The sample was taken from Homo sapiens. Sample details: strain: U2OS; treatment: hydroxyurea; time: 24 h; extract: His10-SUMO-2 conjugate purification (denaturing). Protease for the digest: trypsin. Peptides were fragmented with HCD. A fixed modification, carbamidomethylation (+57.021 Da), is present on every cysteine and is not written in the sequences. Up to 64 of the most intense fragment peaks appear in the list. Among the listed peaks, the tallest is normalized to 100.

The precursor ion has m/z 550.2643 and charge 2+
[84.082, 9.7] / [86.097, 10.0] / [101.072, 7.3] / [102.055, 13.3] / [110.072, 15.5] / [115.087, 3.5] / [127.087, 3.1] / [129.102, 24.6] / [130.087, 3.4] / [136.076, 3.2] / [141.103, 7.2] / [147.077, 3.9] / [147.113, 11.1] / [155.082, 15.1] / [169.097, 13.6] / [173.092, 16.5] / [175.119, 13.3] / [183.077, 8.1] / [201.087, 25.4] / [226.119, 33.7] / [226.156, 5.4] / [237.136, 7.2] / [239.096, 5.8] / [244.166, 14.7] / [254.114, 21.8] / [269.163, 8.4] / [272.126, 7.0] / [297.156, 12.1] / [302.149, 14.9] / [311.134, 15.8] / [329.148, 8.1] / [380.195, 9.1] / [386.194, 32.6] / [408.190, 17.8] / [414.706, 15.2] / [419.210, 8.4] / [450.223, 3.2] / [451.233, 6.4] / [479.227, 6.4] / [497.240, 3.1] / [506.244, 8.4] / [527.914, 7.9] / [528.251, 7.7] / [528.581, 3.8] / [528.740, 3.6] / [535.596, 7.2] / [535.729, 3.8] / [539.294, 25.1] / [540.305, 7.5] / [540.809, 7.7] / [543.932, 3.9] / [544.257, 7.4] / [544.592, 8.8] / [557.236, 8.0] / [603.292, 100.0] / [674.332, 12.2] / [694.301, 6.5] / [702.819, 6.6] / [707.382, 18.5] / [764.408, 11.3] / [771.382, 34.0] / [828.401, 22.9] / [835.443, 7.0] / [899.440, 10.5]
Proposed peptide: EAAGPAPSPM[Oxidation]R
Match probability: 0.99
Modifications: oxidation on M10
Precursor mass error: +1.1 ppm
Bonds covered: 8 of 10
Protein's organism: Homo sapiens
Neutral mass: 1098.514 Da
Order not shown by the fragments: E1-A2, P9-M10
Fragment ions: 102.06 = a1 | 127.09 = int(GP-CO) | 141.10 = int(PA-CO) | 155.08 = int(GP) | 169.10 = int(PA) | 173.09 = a2 | 175.12 = y1 | 183.08 = b2-H2O | 201.09 = b2 | 226.12 = int(AGP) | 254.11 = b3-H2O | 272.13 = b3 | 297.16 = int(AAGP) | 302.15 = y5 2+ | 311.13 = b4-H2O | 329.15 = b4 | 386.19 = y7 2+ | 408.19 = b5-H2O | 414.71 = y8 2+ | 419.21 = y3 | 450.22 = y9 2+ | 479.23 = b6-H2O | 497.24 = b6 | 506.24 = y4 | 539.29 = y5-CH4SO | 603.29 = y5 | 674.33 = y6 | 707.38 = y7-CH4SO | 764.41 = y8-CH4SO | 771.38 = y7 | 828.40 = y8 | 835.44 = y9-CH4SO | 899.44 = y9